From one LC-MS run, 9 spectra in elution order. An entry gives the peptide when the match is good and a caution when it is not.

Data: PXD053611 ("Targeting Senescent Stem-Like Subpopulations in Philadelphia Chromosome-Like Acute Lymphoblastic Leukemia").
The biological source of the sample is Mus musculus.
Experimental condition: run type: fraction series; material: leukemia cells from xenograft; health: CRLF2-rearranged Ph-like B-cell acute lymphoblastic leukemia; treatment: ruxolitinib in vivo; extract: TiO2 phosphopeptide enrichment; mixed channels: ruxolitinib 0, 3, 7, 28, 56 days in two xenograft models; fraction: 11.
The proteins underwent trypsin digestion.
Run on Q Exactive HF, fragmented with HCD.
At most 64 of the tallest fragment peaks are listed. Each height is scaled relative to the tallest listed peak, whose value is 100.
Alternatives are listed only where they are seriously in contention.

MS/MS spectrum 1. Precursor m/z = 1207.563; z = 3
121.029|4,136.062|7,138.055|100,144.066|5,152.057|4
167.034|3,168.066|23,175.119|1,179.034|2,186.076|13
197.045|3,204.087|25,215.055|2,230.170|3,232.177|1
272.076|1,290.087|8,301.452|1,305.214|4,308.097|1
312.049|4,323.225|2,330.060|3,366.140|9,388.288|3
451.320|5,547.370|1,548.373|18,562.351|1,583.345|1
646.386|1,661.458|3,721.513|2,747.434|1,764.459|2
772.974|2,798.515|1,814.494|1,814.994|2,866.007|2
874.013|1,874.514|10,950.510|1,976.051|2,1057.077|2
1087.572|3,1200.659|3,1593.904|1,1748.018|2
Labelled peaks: 138.055: HexNAc fragment, 144.066: HexNAc fragment, 168.066: HexNAc-2H2O, 186.076: HexNAc-H2O, 204.087: HexNAc, 290.087: NeuGc-H2O, 305.214: cleaved tag, 308.097: NeuGc, 366.140: HexHexNAc, 451.320: y1, 548.373: y2, 583.345: Y1³⁺, 646.386: b3, 661.458: y3, 747.434: b4, 772.974: Y0²⁺, 798.515: y4, 874.514: Y1²⁺, 976.051: Y2²⁺, 1057.077: Y3²⁺, 1748.018: Y1
Proposed sequence: (tmtpro)-NN(HexNAc4Hex4NeuGc2)LTHLPK(tmtpro) picked at isotope +1
Reliability: fairly confident, 90%
Modified residues: a TMTpro tag on the N-terminus, an N-glycan of composition HexNAc4Hex4NeuGc2 on N2 and a TMTpro tag on K8 | Matched intensity: 78% | Source protein: Platelet glycoprotein V (Gp5, O08742) | Location: 180-187 | Precursor neutral mass: 3619.667 Da (M+1 peak)

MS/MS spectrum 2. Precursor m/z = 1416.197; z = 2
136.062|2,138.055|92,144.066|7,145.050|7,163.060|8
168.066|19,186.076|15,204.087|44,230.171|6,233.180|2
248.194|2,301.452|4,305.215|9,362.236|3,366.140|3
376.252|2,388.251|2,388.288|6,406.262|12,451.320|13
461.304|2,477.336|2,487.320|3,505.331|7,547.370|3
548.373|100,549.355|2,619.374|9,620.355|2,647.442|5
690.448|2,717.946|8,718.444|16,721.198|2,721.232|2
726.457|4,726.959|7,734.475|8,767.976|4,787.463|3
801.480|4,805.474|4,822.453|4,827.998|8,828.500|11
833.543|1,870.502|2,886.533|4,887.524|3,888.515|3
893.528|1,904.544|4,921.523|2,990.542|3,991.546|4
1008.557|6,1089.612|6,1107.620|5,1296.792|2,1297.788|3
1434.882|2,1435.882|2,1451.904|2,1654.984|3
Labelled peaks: 138.055: HexNAc fragment, 144.066: HexNAc fragment, 168.066: HexNAc-2H2O, 186.076: HexNAc-H2O, 204.087: HexNAc, 305.215: cleaved tag, 366.140: HexHexNAc, 406.262: b1, 451.320: y1, 477.336: a2, 487.320: b2-H2O, 505.331: b2, 548.373: y2, 619.374: b3, 647.442: y3, 690.448: a4, 718.444: b4, 726.457: Y0²⁺, 726.959: Y0²⁺ 13C, 734.475: y4, 787.463: b5-H2O, 805.474: b5, 827.998: Y1²⁺, 828.500: Y1²⁺ 13C, 833.543: y5, 886.533: b6-H2O, 887.524: b6-NH3, 904.544: b6, 1451.904: Y0, 1654.984: Y1
Proposed sequence: (tmtpro)-TVN(HexNAc2Hex6)VSVPK(tmtpro) picked at isotope +1
Reliability: fairly confident, 90%
Modified residues: a TMTpro tag on the N-terminus, an N-glycan of composition HexNAc2Hex6 on N3 and a TMTpro tag on K8 | Matched intensity: 78% | Source protein: Lipid scramblase CLPTM1L (Clptm1l, Q8BXA5) | Location: 89-96 | Precursor neutral mass: 2830.379 Da (M+1 peak)

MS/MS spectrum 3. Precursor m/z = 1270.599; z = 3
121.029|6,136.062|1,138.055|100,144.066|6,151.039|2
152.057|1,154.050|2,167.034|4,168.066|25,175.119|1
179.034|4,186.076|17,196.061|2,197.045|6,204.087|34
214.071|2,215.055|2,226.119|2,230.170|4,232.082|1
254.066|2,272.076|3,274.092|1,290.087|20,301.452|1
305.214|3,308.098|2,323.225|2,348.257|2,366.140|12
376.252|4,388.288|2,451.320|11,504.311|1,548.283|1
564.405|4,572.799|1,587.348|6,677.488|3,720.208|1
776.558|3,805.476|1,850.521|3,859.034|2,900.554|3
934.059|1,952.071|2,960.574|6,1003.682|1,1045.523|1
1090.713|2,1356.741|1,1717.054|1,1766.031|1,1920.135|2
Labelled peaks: 138.055: HexNAc fragment, 144.066: HexNAc fragment, 168.066: HexNAc-2H2O, 186.076: HexNAc-H2O, 204.087: HexNAc, 290.087: NeuGc-H2O, 305.214: cleaved tag, 308.098: NeuGc, 348.257: a1, 366.140: HexHexNAc, 376.252: b1, 451.320: y1, 564.405: y2, 677.488: y3, 776.558: y4, 859.034: Y0²⁺, 960.574: Y1²⁺, 1003.682: y7, 1090.713: y8, 1717.054: Y0, 1920.135: Y1
Proposed sequence: (tmtpro)-AN(HexNAc4Hex6NeuGc1)HSGAVVLLK(tmtpro) picked at isotope +1
Reliability: fairly confident, 90%
Modified residues: a TMTpro tag on the N-terminus, an N-glycan of composition HexNAc4Hex6NeuGc1 on N2 and a TMTpro tag on K11 | Matched intensity: 77% | Source protein: Integrin alpha-6 (Itga6, Q61739) | Location: 283-293 | Precursor neutral mass: 3808.775 Da (M+1 peak)

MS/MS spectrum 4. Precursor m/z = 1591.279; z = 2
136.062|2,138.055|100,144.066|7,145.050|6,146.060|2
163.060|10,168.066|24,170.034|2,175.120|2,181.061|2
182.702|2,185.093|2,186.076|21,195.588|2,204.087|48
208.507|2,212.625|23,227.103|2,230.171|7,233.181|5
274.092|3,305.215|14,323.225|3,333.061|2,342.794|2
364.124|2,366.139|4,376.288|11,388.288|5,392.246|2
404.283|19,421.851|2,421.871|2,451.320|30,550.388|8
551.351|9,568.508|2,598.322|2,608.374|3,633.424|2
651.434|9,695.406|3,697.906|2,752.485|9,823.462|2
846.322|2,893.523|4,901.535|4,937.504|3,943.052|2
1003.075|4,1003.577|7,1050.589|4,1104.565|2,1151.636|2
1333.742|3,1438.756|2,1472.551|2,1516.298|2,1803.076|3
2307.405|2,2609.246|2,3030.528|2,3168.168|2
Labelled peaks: 138.055: HexNAc fragment, 144.066: HexNAc fragment, 168.066: HexNAc-2H2O, 186.076: HexNAc-H2O, 204.087: HexNAc, 305.215: cleaved tag, 366.139: HexHexNAc, 376.288: a1, 404.283: b1, 451.320: y1, 550.388: y2, 551.351: b2, 608.374: b3, 633.424: y3-H2O, 651.434: y3, 695.406: b4, 752.485: y4, 823.462: b5, 901.535: Y0²⁺, 937.504: b6, 1003.075: Y1²⁺, 1003.577: Y1²⁺ 13C, 1050.589: b7, 1151.636: b8, 1333.742: b10-H2O
Proposed sequence: (tmtpro)-VFGSQN(HexNAc2Hex6)LTTVK(tmtpro) picked at isotope +1
Reliability: fairly confident, 90%
Modified residues: a TMTpro tag on the N-terminus, an N-glycan of composition HexNAc2Hex6 on N6 and a TMTpro tag on K11 | Matched intensity: 74% | Source protein: Hypoxia up-regulated protein 1 (Hyou1, Q9JKR6) | Location: 510-520 | Precursor neutral mass: 3180.543 Da (M+1 peak)

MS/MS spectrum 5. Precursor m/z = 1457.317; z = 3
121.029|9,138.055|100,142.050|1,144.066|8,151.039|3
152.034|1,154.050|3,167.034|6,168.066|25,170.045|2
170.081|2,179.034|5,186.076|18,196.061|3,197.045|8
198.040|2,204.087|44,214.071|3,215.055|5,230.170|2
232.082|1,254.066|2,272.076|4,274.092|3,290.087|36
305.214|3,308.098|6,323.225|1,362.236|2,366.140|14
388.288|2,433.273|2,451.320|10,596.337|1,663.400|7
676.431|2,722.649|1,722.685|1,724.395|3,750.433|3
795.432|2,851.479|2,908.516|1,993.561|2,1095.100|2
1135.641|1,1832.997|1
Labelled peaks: 138.055: HexNAc fragment, 144.066: HexNAc fragment, 168.066: HexNAc-2H2O, 186.076: HexNAc-H2O, 204.087: HexNAc, 274.092: NeuAc-H2O, 305.214: cleaved tag, 362.236: b1, 366.140: HexHexNAc, 433.273: b2, 451.320: y1, 596.337: b3, 663.400: y3, 724.395: b4, 750.433: y4, 795.432: b5, 851.479: y5, 908.516: b6, 993.561: Y0²⁺, 1095.100: Y1²⁺, 1135.641: b8
Proposed sequence: (tmtpro)-GAYQALNLTSPDK(tmtpro) carrying about 2384 Da of N-glycan of unsettled composition
Reliability: fairly confident, 90%
Precursor neutral mass: 4368.929 Da

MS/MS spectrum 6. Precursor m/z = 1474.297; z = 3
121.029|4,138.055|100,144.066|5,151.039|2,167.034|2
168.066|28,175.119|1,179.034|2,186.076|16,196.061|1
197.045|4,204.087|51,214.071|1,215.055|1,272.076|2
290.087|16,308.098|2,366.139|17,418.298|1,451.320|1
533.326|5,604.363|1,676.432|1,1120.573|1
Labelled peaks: none made
Proposed sequence: no peptide assigned
Precursor neutral mass: 4419.869 Da

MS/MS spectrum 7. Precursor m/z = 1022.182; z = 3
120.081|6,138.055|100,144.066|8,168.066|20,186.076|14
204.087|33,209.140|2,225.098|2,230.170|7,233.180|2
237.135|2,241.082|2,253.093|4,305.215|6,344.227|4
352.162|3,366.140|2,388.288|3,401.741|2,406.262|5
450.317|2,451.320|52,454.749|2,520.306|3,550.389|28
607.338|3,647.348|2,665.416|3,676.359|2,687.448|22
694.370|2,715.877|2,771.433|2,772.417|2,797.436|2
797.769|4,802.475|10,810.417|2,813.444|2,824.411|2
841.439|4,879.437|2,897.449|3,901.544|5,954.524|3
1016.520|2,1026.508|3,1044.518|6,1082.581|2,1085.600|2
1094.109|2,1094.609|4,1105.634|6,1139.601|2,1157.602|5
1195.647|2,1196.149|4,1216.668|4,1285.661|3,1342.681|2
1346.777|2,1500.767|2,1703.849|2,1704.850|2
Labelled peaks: 120.081: F immonium, 138.055: HexNAc fragment, 144.066: HexNAc fragment, 168.066: HexNAc-2H2O, 186.076: HexNAc-H2O, 204.087: HexNAc, 209.140: internal HV-CO, 225.098: internal DH-CO, 237.135: internal HV, 253.093: internal DH, 305.215: cleaved tag, 344.227: y3²⁺, 352.162: internal VDH, 366.140: HexHexNAc, 401.741: y4²⁺, 406.262: b1, 451.320: y1, 520.306: b2, 550.389: y2, 607.338: b3, 676.359: b4-H2O, 687.448: y3, 694.370: b4, 797.436: Y1³⁺, 797.769: Y1³⁺ 13C, 802.475: y4, 810.417: b12-H2O²⁺, 813.444: a5, 824.411: b5-NH3, 841.439: b5, 901.544: y5, 954.524: b6, 1082.581: b7, 1094.109: Y0²⁺, 1094.609: Y0²⁺ 13C, 1105.634: y7, 1139.601: b8, 1195.647: Y1²⁺, 1196.149: Y1²⁺ 13C, 1216.668: y8-NH3, 1346.777: y9, 1500.767: b11
Proposed sequence: (tmtpro)-TNSSFIQGFVDHVK(tmtpro), glycosylated (about 876 Da of glycan, composition uncertain), taking the precursor as the M+1 isotope peak
Reliability: fairly confident, 90%
Precursor neutral mass: 3063.524 Da

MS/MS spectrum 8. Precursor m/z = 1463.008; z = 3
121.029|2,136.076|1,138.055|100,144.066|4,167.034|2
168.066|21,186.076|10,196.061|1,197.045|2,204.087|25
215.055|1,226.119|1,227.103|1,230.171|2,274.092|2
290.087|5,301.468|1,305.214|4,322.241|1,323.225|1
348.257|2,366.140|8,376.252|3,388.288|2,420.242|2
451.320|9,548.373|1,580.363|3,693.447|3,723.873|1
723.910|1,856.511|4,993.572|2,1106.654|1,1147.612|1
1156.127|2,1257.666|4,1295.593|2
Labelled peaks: 136.076: Y immonium, 138.055: HexNAc fragment, 144.066: HexNAc fragment, 168.066: HexNAc-2H2O, 186.076: HexNAc-H2O, 204.087: HexNAc, 274.092: NeuAc-H2O, 305.214: cleaved tag, 366.140: HexHexNAc, 420.242: b1, 451.320: y1, 580.363: y2, 693.447: y3, 856.511: y4, 993.572: y5, 1106.654: y6, 1156.127: Y0²⁺, 1257.666: Y1²⁺
Proposed sequence: (tmtpro)-DNATQEEILHYLEK(tmtpro) plus an N-glycan near 2076 Da; its composition is open
Reliability: fairly confident, 90%
Precursor neutral mass: 4386.002 Da

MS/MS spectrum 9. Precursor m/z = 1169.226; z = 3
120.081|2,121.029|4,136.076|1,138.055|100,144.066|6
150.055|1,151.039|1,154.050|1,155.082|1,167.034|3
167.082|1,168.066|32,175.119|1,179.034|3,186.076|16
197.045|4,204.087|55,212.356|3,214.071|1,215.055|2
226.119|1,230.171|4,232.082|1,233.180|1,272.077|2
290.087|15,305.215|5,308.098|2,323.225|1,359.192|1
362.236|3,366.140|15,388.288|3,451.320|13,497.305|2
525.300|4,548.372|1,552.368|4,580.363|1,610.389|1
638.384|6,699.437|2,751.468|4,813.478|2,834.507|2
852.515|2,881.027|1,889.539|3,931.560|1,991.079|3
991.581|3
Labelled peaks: 120.081: F immonium, 136.076: Y immonium, 138.055: HexNAc fragment, 144.066: HexNAc fragment, 168.066: HexNAc-2H2O, 186.076: HexNAc-H2O, 204.087: HexNAc, 290.087: NeuGc-H2O, 305.215: cleaved tag, 308.098: NeuGc, 362.236: b1, 366.140: HexHexNAc, 451.320: y1, 497.305: a2, 525.300: b2, 552.368: y2, 610.389: a3, 638.384: b3, 699.437: y3, 751.468: b4, 813.478: y4, 834.507: b5-H2O, 852.515: b5, 889.539: Y0²⁺, 991.079: Y1²⁺, 991.581: Y1²⁺ 13C
Proposed sequence: (tmtpro)-GYLLTLN(HexNAc3Hex5NeuGc1)FTK(tmtpro) picked at isotope +1
Reliability: fairly confident, 90%
Modified residues: a TMTpro tag on the N-terminus, an N-glycan of composition HexNAc3Hex5NeuGc1 on N7 and a TMTpro tag on K10 | Matched intensity: 87% | Source protein: Lysosome-associated membrane glycoprotein 1 (Lamp1, P11438) | Location: 91-100 | Precursor neutral mass: 3504.656 Da (M+1 peak)